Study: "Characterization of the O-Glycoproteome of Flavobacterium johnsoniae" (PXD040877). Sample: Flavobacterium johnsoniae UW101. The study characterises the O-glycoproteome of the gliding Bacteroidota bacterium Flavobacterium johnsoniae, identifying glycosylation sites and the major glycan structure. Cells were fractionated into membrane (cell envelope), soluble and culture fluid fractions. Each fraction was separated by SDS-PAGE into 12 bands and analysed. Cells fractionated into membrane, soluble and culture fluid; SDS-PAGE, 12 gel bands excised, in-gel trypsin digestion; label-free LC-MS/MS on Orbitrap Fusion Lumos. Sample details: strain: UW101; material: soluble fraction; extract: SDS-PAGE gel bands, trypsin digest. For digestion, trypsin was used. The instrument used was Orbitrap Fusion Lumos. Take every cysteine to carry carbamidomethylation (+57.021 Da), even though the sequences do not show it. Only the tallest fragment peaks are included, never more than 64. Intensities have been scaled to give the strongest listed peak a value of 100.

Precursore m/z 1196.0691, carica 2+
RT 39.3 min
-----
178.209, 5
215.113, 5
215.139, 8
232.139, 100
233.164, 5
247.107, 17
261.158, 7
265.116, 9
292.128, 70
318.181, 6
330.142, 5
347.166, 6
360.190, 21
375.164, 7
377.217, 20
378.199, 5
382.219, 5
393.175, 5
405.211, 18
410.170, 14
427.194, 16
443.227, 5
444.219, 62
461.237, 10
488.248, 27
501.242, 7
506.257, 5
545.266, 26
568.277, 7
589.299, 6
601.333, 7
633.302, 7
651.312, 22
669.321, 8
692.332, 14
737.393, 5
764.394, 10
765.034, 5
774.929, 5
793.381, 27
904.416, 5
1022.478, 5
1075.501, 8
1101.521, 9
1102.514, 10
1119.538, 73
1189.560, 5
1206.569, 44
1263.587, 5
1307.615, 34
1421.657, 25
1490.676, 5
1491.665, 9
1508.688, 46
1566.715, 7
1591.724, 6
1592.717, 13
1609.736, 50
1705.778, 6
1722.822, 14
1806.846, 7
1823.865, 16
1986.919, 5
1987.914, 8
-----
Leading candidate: SGFIYTLTSNTSPTQTFTPDGR [very high, 99%]
Chemical formula: C105H159N27O37; Precursor error: -6.4 ppm; Intensity explained: 85%; Bond coverage: 17 of 21; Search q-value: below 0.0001; Source protein: SprB (sprB, A1E5U5); Position in protein: 3091-3112; Stretches of unproven order: S1-F3, T14-Q15, G21-R22
Fragment matches: 232.139 = y2, 1119.538 = y10, 292.128 = b3, 444.219 = y4, 1609.736 = y15, 1508.688 = y14, 1206.569 = y11, 1307.615 = y12, 793.381 = y7, 545.266 = y5, 1421.657 = y13, 651.312 = b6-H2O, 360.190 = internal IYT-H2O, 377.217 = a4, 405.211 = b4, 247.107 = internal YT-H2O, 427.194 = y4-NH3, 1823.865 = y17, 692.332 = y6, 1722.822 = y16, 1592.717 = y15-NH3, 764.394 = b7-H2O, 1102.514 = y10-NH3, 1491.665 = y14-NH3, 1101.521 = y10-H2O, 265.116 = internal YT, 215.139 = internal TL, 1987.914 = y18+i, 669.321 = b6, 568.277 = b5, 1806.846 = y17-NH3, 261.158 = internal FI, 318.181 = internal GFI, 1591.724 = y15-H2O, 347.166 = y3, 378.199 = internal IYT, 1986.919 = y18, 215.113 = y2-NH3, 330.142 = y3-NH3, 233.164 = internal FI-CO, 1490.676 = y14-H2O, 904.416 = y8-NH3, 1022.478 = y9